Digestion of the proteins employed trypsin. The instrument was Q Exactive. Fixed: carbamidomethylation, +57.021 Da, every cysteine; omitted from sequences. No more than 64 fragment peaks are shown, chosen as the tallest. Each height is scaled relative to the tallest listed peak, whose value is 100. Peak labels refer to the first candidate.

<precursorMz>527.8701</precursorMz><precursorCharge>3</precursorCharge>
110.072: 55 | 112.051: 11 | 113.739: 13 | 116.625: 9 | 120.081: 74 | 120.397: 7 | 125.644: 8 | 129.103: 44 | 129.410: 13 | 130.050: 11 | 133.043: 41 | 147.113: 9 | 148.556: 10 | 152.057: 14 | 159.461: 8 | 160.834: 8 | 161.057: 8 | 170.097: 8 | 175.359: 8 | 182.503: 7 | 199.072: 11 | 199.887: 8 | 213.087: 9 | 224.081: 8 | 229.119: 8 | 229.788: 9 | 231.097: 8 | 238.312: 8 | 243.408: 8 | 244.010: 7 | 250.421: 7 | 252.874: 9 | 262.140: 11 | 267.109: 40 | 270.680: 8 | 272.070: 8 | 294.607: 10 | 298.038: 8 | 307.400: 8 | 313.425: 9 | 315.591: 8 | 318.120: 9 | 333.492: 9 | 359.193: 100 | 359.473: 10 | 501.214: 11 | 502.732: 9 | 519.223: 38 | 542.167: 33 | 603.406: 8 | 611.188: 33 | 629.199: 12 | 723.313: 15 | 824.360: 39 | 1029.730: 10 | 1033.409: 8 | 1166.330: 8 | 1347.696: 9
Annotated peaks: 147.113 -> y1+, 262.140 -> y2+, 359.193 -> y3+, 519.223 -> y4+, 723.313 -> y6+, 824.360 -> y7+, 267.109 -> b2+, 542.167 -> b4+, 629.199 -> b5+, 129.103 -> y1-H2O+, 501.214 -> y4-H2O+, 611.188 -> b5-H2O+, 213.087 -> int(PD), 231.097 -> int(ET), 110.072 -> immonium H, 120.081 -> immonium F, 133.043 -> immonium C(cam)
Matches: {"HECDSETGFCPDK": "secure"}
Mods: only the fixed ones | Precursor error: +0.8 ppm | Share of listed intensity explained: 61% | Bond coverage: 9 of 12 | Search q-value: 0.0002 | Residues the ladder does not order: H1-E2, C3-D4, G8-F9